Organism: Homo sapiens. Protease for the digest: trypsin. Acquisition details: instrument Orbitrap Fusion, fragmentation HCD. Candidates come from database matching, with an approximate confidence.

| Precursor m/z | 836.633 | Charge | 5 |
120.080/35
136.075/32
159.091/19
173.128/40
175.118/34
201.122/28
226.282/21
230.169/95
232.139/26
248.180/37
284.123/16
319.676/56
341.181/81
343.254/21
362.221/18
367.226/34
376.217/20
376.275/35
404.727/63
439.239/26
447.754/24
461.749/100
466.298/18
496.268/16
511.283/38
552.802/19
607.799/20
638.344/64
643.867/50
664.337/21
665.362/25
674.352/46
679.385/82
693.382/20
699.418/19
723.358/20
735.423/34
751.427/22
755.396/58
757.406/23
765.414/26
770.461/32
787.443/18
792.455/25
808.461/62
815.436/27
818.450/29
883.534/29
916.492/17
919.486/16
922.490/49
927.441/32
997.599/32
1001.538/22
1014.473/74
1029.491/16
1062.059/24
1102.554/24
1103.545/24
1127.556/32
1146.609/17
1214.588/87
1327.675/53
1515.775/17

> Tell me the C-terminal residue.
R = arginine.

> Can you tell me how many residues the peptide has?
36 amino acid residues.

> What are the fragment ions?
175.118: y1 +R
232.139: y2 +G
755.396: y6
927.441: y8 +GD
1014.473: y9 +S
1127.556: y10 +L
1214.588: y11 +S
607.799: y11++
1327.675: y12 +I
664.337: y12++
367.226: b1 +[TMT6plex]-H
466.298: b2 +V
638.344: b4 +GD
319.676: b4++
751.427: b5 +L
376.217: b5++
404.727: b6++ +G
922.490: b7 +N
461.749: b7++
511.283: b8++ +V
919.486: b14++
1062.059: b17++ +VAD
552.802: b9-H2O++
173.128: VT-CO internal
201.122: VT internal
230.169: cleaved tag

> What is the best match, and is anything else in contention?
[TMT6plex]-HVGDLGNVTADK[TMT6plex]DGVADVSIEDSVISLSGDHC[Carbamidomethyl]IIGR
ID confidence: 99%

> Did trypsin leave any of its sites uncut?
1 in total, after K12.

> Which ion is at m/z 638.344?
m/z 638.344 represents b4, namely the first 4 residues (HVGD), charge 1+.